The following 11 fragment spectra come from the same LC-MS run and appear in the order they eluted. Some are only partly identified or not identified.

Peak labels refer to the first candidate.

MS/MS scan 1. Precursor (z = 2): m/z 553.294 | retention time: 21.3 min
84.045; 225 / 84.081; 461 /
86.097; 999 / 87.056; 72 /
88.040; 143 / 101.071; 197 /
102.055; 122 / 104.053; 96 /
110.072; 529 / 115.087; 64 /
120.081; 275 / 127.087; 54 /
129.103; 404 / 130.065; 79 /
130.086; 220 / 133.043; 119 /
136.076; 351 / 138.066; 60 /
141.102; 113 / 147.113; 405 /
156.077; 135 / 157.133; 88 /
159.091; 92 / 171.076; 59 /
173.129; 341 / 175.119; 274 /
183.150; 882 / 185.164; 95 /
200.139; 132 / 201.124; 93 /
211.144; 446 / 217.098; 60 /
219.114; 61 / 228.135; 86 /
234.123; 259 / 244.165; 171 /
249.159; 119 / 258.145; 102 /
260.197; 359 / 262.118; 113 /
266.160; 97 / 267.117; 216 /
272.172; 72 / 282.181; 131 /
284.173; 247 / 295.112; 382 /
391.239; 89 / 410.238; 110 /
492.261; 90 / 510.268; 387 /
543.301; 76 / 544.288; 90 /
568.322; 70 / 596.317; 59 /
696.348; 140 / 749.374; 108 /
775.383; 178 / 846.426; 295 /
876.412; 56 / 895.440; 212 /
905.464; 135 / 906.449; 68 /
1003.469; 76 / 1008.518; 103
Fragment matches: [(84.045, "imm(E-H2O)"), (84.081, "imm(K-NH3)"), (86.097, "imm(L/I)"), (101.071, "imm(Q)"), (102.055, "imm(E)"), (110.072, "imm(H)"), (129.103, "y1-H2O"), (130.086, "y1-NH3"), (147.113, "y1"), (159.091, "imm(W)"), (183.150, "a2"), (211.144, "b2"), (266.160, "y2-H2O"), (282.181, "b3"), (284.173, "y2"), (410.238, "b4"), (492.261, "y4-H2O"), (510.268, "y4"), (544.288, "precursor-H2O++"), (568.322, "a5"), (596.317, "b5"), (696.348, "y5"), (895.440, "y7"), (1008.518, "y8")]
Match: PLAQWPEHK
Estimated confidence: high, 99%
Stretches of unproven order: P6-E7

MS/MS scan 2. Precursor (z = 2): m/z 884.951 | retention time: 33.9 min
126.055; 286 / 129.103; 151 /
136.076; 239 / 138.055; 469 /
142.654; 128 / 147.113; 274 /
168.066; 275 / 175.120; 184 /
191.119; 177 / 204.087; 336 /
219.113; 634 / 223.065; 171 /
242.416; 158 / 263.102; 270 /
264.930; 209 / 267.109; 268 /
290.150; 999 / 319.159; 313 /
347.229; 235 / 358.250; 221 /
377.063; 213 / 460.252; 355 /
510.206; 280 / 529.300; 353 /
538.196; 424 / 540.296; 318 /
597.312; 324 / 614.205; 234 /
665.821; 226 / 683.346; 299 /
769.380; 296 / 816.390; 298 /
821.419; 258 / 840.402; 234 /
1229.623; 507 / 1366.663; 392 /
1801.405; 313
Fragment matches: [(129.103, "y1-H2O"), (147.113, "y1"), (191.119, "a2"), (219.113, "b2"), (290.150, "b3"), (460.252, "y4"), (540.296, "b5"), (597.312, "y5"), (683.346, "y11++")]
Match: FAALHEFQNLHAQNK at M+1
Estimated confidence: fairly high, 90%
Other possibilities: FAALHEFQN[Deamidated]LHAQNK, very low, 5%
Stretches of unproven order: F1-A2, E6-L10, A12-N14

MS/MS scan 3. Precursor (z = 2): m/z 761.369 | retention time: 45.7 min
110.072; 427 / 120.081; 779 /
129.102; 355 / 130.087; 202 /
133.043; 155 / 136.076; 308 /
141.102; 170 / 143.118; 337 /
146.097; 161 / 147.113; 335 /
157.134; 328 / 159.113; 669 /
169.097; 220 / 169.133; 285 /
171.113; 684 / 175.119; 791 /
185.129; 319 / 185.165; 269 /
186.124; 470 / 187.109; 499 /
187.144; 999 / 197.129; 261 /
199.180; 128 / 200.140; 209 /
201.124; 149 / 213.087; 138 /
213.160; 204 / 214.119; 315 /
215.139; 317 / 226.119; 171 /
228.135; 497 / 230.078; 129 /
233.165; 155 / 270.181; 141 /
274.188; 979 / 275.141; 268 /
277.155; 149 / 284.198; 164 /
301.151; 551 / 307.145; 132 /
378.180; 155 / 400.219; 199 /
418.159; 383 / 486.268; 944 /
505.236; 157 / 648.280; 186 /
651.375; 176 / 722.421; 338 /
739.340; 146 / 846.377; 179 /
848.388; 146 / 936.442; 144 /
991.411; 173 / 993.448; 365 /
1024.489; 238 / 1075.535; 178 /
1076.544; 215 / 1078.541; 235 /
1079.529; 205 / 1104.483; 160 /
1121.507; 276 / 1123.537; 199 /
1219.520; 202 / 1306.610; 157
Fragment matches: [(120.081, "imm(F)"), (159.113, "a2"), (169.097, "b2-H2O"), (175.119, "y1"), (187.109, "b2"), (274.188, "y2"), (301.151, "b3"), (400.219, "b4"), (486.268, "y4"), (846.377, "y7"), (993.448, "y8"), (1104.483, "y9-NH3"), (1121.507, "y9")]
Match: SVNVQFNMDPDVR at M+1
Estimated confidence: high, 99%
Stretches of unproven order: S1-V2, N7-D9, P10-D11

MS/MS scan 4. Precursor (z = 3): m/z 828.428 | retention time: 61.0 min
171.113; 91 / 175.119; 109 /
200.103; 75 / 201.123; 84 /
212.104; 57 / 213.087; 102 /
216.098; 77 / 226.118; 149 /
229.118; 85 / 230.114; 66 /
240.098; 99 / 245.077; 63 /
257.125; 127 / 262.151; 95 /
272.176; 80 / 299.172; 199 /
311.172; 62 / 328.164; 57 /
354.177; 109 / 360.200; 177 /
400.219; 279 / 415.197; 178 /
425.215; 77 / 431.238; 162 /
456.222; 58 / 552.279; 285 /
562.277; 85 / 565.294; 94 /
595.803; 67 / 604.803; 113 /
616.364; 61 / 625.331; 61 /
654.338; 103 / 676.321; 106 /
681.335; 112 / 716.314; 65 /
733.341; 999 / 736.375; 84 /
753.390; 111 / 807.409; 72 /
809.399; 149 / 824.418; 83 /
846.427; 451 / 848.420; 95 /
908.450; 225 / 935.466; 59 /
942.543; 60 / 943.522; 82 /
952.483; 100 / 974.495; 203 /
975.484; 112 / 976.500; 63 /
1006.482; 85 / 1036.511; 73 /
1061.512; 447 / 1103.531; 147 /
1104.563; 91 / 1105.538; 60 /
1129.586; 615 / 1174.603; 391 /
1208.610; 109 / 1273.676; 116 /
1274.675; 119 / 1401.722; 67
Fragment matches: [(171.113, "b2"), (175.119, "y1"), (200.103, "AQ internal"), (201.123, "LS internal"), (212.104, "QT-H2O internal"), (216.098, "SQ internal"), (226.118, "PQ internal"), (230.114, "QT internal"), (257.125, "QQ internal"), (299.172, "b3"), (328.164, "QQA internal"), (354.177, "PQQ internal"), (360.200, "y3"), (400.219, "b4"), (425.215, "PQQA internal"), (431.238, "y4"), (456.222, "QQAQ internal"), (562.277, "y5"), (625.331, "b6"), (676.321, "y6"), (681.335, "PQQAQQ internal"), (716.314, "y7-NH3"), (733.341, "y7"), (753.390, "b7"), (807.409, "b8-NH3"), (824.418, "b8"), (846.427, "y8"), (935.466, "b9-NH3"), (952.483, "b9"), (974.495, "y9"), (1061.512, "y10"), (1174.603, "y11"), (1208.610, "b11"), (1273.676, "y12"), (1274.675, "y12 13C"), (1401.722, "y13")]
Match: VAQTPQQAQQQVLSQIGNMAGQR at M+2
Estimated confidence: high, 99%
Stretches of unproven order: V1-A2, P5-Q6, G21-Q22

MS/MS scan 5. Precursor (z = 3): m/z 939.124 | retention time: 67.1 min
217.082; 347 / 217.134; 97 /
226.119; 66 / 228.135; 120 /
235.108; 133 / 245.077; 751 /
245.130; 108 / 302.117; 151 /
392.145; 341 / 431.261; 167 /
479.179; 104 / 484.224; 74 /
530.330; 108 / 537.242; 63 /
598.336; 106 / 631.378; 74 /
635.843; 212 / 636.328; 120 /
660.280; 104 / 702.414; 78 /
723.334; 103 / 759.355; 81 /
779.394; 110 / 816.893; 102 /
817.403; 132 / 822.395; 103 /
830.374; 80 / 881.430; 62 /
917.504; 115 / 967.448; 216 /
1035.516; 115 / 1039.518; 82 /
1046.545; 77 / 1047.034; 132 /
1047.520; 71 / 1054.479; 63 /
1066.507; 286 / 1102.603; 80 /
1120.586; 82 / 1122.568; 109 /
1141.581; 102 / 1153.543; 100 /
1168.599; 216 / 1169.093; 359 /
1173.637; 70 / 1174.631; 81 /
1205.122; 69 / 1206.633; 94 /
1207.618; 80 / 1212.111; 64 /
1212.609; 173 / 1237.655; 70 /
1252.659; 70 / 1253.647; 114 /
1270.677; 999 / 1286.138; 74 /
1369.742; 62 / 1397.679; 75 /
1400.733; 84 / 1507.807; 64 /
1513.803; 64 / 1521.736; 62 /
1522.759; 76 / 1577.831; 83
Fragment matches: [(217.082, "a2"), (217.134, "PF-CO internal"), (226.119, "PAG internal"), (228.135, "NL internal"), (235.108, "FS internal"), (245.077, "b2"), (245.130, "PF internal"), (392.145, "b3"), (431.261, "y4"), (479.179, "b4"), (530.330, "y5"), (631.378, "y6"), (635.843, "y13++"), (660.280, "PFWND internal"), (702.414, "y7"), (917.504, "y9"), (1046.545, "y20++"), (1168.599, "y22++"), (1169.093, "y22++ 13C"), (1173.637, "y12"), (1174.631, "y12 13C"), (1212.111, "y23++"), (1212.609, "y23++ 13C"), (1252.659, "y13-H2O"), (1253.647, "y13-NH3"), (1270.677, "y13"), (1369.742, "y14"), (1577.831, "y16")]
Match: DEFSPFWNDVAHVPAGQTNATVGNLK at M+1
Estimated confidence: low, 60%
Other possibilities: DEFSPFWN[Deamidated]DVAHVPAGQTNATVGNLK, low, 40%

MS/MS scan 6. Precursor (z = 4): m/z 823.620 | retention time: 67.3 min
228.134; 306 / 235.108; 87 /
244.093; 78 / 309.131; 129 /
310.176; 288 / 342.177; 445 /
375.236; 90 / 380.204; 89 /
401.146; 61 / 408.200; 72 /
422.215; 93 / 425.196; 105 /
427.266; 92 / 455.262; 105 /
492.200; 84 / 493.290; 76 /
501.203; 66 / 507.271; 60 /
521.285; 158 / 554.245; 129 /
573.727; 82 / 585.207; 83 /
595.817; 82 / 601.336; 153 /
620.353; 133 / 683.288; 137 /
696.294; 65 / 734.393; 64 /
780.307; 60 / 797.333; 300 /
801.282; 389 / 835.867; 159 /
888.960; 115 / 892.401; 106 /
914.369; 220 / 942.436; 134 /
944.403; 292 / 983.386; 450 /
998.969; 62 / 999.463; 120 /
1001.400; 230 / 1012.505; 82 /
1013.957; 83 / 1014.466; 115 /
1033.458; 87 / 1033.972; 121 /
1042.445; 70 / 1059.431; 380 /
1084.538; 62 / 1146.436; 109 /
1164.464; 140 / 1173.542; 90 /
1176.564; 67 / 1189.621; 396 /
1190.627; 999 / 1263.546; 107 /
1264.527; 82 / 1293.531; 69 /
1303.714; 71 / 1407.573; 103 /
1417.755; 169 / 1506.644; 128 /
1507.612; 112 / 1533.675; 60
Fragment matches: [(235.108, "SF internal"), (244.093, "NE internal"), (309.131, "GNH internal"), (310.176, "y2"), (401.146, "b7++"), (408.200, "VGNH internal"), (422.215, "GNHI internal"), (492.200, "b9-H2O++"), (501.203, "b9++"), (554.245, "y4"), (573.727, "b10-H2O++"), (585.207, "b5"), (683.288, "y5"), (780.307, "y6-NH3"), (797.333, "y6"), (801.282, "b7"), (835.867, "b15++"), (892.401, "b16++"), (914.369, "b8"), (944.403, "y7"), (983.386, "b9-H2O"), (998.969, "b18++"), (999.463, "b18++ 13C"), (1001.400, "b9"), (1013.957, "y17++"), (1014.466, "y17++ 13C"), (1033.972, "b19-NH3++"), (1059.431, "y8"), (1164.464, "b10"), (1173.542, "b21++"), (1263.546, "b11"), (1293.531, "y10"), (1407.573, "y11"), (1506.644, "y12"), (1533.675, "b14")]
Match: DATHC[Carbamidomethyl]TDISYVVGNHIVNSFDFNEEDYK at M+2
Estimated confidence: high, 99%
Stretches of unproven order: D1-C5, T6-D7, V12-N14, S19-F20, E25-D26, Y27-K28

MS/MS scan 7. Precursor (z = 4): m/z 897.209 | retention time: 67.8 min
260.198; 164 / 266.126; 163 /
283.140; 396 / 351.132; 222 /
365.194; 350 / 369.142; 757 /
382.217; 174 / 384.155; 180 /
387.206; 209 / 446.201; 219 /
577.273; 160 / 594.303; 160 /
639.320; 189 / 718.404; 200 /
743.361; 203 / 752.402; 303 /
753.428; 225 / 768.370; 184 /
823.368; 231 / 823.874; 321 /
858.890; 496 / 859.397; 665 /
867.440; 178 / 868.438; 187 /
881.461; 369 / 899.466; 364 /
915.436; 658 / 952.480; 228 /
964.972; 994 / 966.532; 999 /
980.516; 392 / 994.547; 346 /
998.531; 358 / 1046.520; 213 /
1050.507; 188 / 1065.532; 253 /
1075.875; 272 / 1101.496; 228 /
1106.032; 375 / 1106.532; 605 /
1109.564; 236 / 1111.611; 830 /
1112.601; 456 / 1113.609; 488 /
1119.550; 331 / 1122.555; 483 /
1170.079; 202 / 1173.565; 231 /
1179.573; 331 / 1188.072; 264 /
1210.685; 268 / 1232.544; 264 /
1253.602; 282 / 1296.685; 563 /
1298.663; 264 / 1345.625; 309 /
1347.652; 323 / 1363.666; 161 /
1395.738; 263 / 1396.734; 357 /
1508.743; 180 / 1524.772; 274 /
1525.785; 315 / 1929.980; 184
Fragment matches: [(283.140, "PAN internal"), (365.194, "b3"), (384.155, "PNGD internal"), (446.201, "PANY internal"), (577.273, "b5-NH3"), (594.303, "b5"), (743.361, "y7"), (823.368, "b13++"), (823.874, "b13++ 13C"), (858.890, "b14++"), (859.397, "b14++ 13C"), (868.438, "y30++++"), (881.461, "y8-H2O"), (899.466, "y8"), (915.436, "b15++"), (964.972, "b16++"), (980.516, "y9-H2O"), (998.531, "y9"), (1101.496, "b9"), (1106.032, "b19++"), (1106.532, "b19++ 13C"), (1111.611, "y10"), (1119.550, "y29+++"), (1210.685, "y11"), (1232.544, "b10"), (1345.625, "b11")]
Match: LNHQTSEQYMIYHAIVPANYVIVRPNGDVEI at M+2
Estimated confidence: fairly high, 85%
Other possibilities: LNHQTSEQYMIYHAIVPAN[Deamidated]YVIVRPNGDVEI at M+1, very low, 15%
Stretches of unproven order: Q4-T5, S6-Y9, Y12-H13, P17-N19, P25-I31

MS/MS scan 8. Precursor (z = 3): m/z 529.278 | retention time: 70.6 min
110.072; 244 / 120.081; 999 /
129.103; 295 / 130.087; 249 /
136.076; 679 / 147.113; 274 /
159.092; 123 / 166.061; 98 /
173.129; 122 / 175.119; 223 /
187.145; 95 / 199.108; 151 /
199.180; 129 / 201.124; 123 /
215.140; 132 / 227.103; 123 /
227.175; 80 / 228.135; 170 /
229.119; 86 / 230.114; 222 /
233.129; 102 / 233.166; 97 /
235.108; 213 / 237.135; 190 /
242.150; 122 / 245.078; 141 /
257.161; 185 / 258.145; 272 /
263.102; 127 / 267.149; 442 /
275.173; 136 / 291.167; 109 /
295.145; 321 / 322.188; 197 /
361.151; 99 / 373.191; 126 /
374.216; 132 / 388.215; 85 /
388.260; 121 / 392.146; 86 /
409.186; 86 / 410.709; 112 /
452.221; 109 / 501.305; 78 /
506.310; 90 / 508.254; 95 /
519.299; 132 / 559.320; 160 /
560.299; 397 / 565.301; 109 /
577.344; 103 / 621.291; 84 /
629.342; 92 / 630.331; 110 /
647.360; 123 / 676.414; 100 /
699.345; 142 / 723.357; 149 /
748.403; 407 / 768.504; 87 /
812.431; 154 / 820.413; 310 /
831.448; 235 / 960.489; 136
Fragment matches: [(120.081, "imm(F)"), (129.103, "y1-H2O"), (130.087, "y1-NH3"), (147.113, "y1"), (257.161, "y2-H2O"), (258.145, "y2-NH3"), (267.149, "a2"), (275.173, "y2"), (295.145, "b2"), (373.191, "QML internal"), (388.260, "y3"), (519.299, "y4"), (630.331, "y5-NH3"), (647.360, "y5"), (748.403, "y6")]
Match: FFLTDNVTQMLQK at M+1
Estimated confidence: high, 99%
Stretches of unproven order: L3-V7

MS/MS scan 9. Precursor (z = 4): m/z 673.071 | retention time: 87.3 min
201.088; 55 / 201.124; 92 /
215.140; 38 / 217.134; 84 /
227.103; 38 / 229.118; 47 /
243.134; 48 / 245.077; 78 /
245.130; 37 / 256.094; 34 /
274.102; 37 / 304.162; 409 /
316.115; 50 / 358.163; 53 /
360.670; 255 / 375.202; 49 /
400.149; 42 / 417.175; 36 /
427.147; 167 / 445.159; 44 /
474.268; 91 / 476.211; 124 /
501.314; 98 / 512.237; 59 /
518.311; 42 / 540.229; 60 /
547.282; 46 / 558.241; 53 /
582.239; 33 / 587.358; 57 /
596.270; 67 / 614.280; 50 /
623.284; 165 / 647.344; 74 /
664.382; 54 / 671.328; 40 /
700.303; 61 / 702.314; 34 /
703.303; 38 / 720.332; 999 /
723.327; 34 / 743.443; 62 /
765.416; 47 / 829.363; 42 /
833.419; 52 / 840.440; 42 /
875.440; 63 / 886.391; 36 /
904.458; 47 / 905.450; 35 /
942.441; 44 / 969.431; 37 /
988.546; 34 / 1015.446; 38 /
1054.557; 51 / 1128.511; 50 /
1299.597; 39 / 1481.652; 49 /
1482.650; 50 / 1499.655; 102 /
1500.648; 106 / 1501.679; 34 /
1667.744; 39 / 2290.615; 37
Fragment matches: [(201.088, "b2"), (201.124, "DL-CO internal"), (215.140, "LE-CO internal"), (217.134, "PF-CO internal"), (229.118, "DL internal"), (243.134, "LE internal"), (245.077, "ED internal"), (245.130, "PF internal"), (304.162, "y2"), (316.115, "AED internal"), (358.163, "EDL internal"), (360.670, "y6++"), (417.175, "PFGD internal"), (427.147, "b4-H2O"), (445.159, "b4"), (476.211, "y4"), (540.229, "b5-H2O"), (558.241, "b5"), (623.284, "y5"), (671.328, "b6"), (702.314, "y6-H2O"), (703.303, "y6-NH3"), (720.332, "y6"), (833.419, "y7"), (904.458, "y8"), (1481.652, "b14-H2O"), (1482.650, "b14-H2O 13C"), (1499.655, "b14"), (1500.648, "b14 13C"), (1667.744, "b15-H2O")]
Match: EAEDLLEYLGHGGDWVAIPFGDER at M+1
Estimated confidence: fairly high, 90%
Stretches of unproven order: E1-A2, E3-D4, E7-D14, W15-V16, G21-D22, E23-R24

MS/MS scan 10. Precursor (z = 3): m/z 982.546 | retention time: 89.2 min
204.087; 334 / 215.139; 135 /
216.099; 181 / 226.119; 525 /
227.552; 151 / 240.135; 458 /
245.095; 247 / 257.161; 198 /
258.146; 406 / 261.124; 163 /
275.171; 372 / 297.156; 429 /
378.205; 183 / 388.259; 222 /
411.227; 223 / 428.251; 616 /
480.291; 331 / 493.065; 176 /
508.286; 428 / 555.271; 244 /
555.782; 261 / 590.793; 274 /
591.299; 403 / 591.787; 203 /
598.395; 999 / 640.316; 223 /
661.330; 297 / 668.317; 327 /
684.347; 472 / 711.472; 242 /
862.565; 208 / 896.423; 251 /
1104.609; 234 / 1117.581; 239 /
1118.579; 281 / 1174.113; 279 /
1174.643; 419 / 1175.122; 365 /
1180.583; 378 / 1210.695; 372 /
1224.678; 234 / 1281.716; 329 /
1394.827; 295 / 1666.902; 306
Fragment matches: [(216.099, "SQ internal"), (240.135, "b3-H2O"), (257.161, "y2-H2O"), (258.146, "b3"), (275.171, "y2"), (388.259, "y3"), (480.291, "a5"), (508.286, "b5"), (555.271, "b10++"), (590.793, "b11++"), (591.299, "b11++ 13C"), (598.395, "y5"), (640.316, "b12++"), (668.317, "b6"), (711.472, "y6"), (896.423, "b8"), (1117.581, "b21++"), (1174.113, "b22++"), (1180.583, "b11"), (1210.695, "y10"), (1281.716, "y11"), (1394.827, "y12")]
Match: ASVLHC[Carbamidomethyl]IDVNAVSALLASQHFLPLLQK at M+1
Estimated confidence: high, 99%
Stretches of unproven order: A1-V3, L4-H5, I7-D8, V9-N10, S13-L15, S18-F21, P23-L24, Q26-K27

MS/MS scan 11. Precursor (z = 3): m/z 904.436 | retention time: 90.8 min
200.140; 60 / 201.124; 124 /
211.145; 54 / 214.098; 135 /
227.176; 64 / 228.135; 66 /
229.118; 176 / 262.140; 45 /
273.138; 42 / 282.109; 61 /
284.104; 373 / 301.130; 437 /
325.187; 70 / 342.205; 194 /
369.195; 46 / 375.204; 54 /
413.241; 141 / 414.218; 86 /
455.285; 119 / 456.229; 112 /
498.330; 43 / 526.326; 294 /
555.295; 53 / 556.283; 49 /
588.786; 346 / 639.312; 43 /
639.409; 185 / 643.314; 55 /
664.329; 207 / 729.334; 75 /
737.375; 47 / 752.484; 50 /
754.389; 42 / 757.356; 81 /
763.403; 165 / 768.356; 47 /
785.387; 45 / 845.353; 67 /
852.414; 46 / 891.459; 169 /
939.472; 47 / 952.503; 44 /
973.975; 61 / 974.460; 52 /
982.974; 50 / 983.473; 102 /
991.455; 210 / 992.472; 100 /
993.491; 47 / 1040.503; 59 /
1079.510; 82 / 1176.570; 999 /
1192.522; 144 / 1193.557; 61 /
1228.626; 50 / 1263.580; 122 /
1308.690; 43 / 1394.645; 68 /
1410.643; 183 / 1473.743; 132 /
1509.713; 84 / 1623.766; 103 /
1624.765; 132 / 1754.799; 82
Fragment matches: [(262.140, "y2"), (273.138, "a2"), (284.104, "b2-NH3"), (301.130, "b2"), (325.187, "NPL internal"), (375.204, "NIF internal"), (414.218, "b3"), (456.229, "NPLM internal"), (555.295, "PLMNV internal"), (556.283, "y4"), (643.314, "y5"), (729.334, "b6-NH3"), (757.356, "y6"), (939.472, "b8-NH3"), (973.975, "y17-H2O++"), (974.460, "y17-NH3++"), (982.974, "y17++"), (983.473, "y17++ 13C"), (991.455, "y8"), (1192.522, "y10"), (1263.580, "y11"), (1410.643, "y12"), (1509.713, "y13"), (1623.766, "y14"), (1624.765, "y14 13C"), (1754.799, "y15")]
Match: WNIFANPLMNVFASNPHNSFFDK at M+1
Estimated confidence: fairly high, 95%
Stretches of unproven order: W1-N2, F4-N6, P7-L8, S14-N15, P16-H17, D22-K23

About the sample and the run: Peptides were generated by digestion with trypsin. The peptide ions were fragmented by HCD.